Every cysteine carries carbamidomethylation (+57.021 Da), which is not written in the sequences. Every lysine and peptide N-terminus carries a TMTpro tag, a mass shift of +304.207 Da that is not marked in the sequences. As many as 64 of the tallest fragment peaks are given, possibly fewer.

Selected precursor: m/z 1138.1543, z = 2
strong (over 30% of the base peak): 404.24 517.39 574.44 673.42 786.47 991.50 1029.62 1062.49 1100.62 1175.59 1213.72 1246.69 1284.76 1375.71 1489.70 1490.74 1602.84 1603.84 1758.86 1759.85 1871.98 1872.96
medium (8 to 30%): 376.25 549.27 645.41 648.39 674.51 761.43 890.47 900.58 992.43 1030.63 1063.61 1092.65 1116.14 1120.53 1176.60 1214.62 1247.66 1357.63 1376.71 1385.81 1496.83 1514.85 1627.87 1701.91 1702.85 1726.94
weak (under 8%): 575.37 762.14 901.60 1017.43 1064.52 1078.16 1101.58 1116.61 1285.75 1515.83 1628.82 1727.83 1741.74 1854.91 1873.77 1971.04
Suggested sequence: VLGVLNEALATEIVCTLR
Assignment confidence: 0.99
Other possibilities: nothing close
PTMs: only the fixed ones | Theoretical neutral mass: 2274.2942 Da | Bonds covered: 14 of 17 | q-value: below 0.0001 | Protein: Bacterioferritin (KY5_0121c, A0A291Q0E6) | Measured neutral mass: 2274.294 Da | Order taken from the database: C15-R18
Fragment ions:
376.25: a1
404.24: b1
517.39: b2
549.27: y4
574.44: b3
575.37: b3 M+1
645.41: a4
648.39: y5
673.42: b4
674.51: b4 M+1
761.43: y6
786.47: b5
890.47: y7
900.58: b6
901.60: b6 M+1
991.50: y8
992.43: y8 M+1
1029.62: b7
1030.63: b7 M+1
1062.49: y9
1063.61: y9 M+1
1100.62: b8
1101.58: b8 M+1
1175.59: y10
1176.60: y10 M+1
1213.72: b9
1214.62: b9 M+1
1246.69: y11
1247.66: y11 M+1
1284.76: b10
1285.75: b10 M+1
1357.63: y12-H2O
1375.71: y12
1376.71: y12 M+1
1385.81: b11
1489.70: y13
1490.74: y13 M+1
1496.83: b12-H2O
1514.85: b12
1515.83: b12 M+1
1602.84: y14
1603.84: y14 M+1
1627.87: b13
1628.82: b13 M+1
1701.91: y15
1702.85: y15 M+1
1726.94: b14
1727.83: b14 M+1
1758.86: y16
1759.85: y16 M+1
1854.91: y17-NH3
1871.98: y17
1872.96: y17 M+1
1971.04: b16-NH3

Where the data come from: Sample species: Streptomyces formicae. Sample details: material: whole-cell biomass; medium: SFM agar; time: 5 days growth. Digestion was done with trypsin. Instrument used: Orbitrap Eclipse. Fragmentation used: CID. Fragments were measured at unit resolution, so match them within 0.5 m/z.